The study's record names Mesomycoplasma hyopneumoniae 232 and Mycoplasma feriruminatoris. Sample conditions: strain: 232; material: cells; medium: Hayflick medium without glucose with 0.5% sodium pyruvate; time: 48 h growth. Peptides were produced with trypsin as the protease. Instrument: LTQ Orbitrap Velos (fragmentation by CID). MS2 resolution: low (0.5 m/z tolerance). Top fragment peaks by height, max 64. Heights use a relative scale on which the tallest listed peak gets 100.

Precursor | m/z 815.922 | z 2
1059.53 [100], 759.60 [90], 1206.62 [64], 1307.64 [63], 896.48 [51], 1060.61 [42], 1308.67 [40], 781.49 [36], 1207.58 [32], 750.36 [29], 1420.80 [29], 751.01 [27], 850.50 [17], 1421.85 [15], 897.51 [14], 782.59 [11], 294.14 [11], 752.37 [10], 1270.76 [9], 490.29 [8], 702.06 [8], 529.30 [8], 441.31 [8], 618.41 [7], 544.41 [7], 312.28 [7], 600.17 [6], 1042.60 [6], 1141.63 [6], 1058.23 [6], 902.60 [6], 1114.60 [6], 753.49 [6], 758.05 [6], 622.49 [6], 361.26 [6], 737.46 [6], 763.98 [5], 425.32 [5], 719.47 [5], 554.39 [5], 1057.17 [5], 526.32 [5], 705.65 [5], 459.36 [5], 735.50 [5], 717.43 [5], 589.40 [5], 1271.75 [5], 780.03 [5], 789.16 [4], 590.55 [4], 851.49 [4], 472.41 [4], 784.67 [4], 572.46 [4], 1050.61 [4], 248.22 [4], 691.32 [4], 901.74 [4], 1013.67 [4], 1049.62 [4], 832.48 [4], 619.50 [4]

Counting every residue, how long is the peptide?
Its length is 13 residues.

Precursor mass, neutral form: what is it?
Evaluating 2 × (m/z − 1.00728) gives 1629.829 Da.

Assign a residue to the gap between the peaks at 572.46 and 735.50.
They sit 163.04 apart, and that matches tyrosine (Y) (residue mass 163.06).

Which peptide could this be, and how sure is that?
LPLTFYDYQELTK (high, 99%)

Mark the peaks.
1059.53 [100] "y8", 759.60 [90] "y12++", 1206.62 [64] "y9", 1307.64 [63] "y10", 896.48 [51] "y7", 1060.61 [42] "y8 M+1", 1308.67 [40] "y10 M+1", 781.49 [36] "y6", 1207.58 [32] "y9 M+1", 750.36 [29] "y12-H2O++", 1420.80 [29] "y11", 751.01 [27] "?", 850.50 [17] "b7", 1421.85 [15] "y11 M+1", 897.51 [14] "y7 M+1", 782.59 [11] "y6 M+1", 294.14 [11] "?", 752.37 [10] "?", 1270.76 [9] "b10", 490.29 [8] "y4", 702.06 [8] "y11-H2O++", 529.30 [8] "?", 441.31 [8] "?", 618.41 [7] "y5", 544.41 [7] "a5", 312.28 [7] "?", 600.17 [6] "?", 1042.60 [6] "y8-NH3", 1141.63 [6] "b9", 1058.23 [6] "?", 902.60 [6] "?", 1114.60 [6] "?", 753.49 [6] "?", 758.05 [6] "?", 622.49 [6] "?", 361.26 [6] "y3", 737.46 [6] "?", 763.98 [5] "?", 425.32 [5] "b4", 719.47 [5] "?", 554.39 [5] "b5-H2O", 1057.17 [5] "?", 526.32 [5] "?", 705.65 [5] "?", 459.36 [5] "?", 735.50 [5] "b6", 717.43 [5] "b6-H2O", 589.40 [5] "?", 1271.75 [5] "b10 M+1", 780.03 [5] "?", 789.16 [4] "?", 590.55 [4] "?", 851.49 [4] "b7 M+1", 472.41 [4] "y4-H2O", 784.67 [4] "?", 572.46 [4] "b5", 1050.61 [4] "?", 248.22 [4] "y2", 691.32 [4] "?", 901.74 [4] "?", 1013.67 [4] "b8", 1049.62 [4] "?", 832.48 [4] "b7-H2O", 619.50 [4] "y5 M+1"

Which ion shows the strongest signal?
m/z 1059.53, ion y8, the last 8 residues (YDYQELTK), charge 1+.

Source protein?
Uncharacterized protein (mhp438, Q600L7, Mesomycoplasma hyopneumoniae), residues 169 to 181.

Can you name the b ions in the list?
b4, b5, b6, b7, b8, b9 and b10.

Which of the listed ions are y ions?
y2, y3, y4, y5, y6, y7, y8, y9, y10, y11 and y12.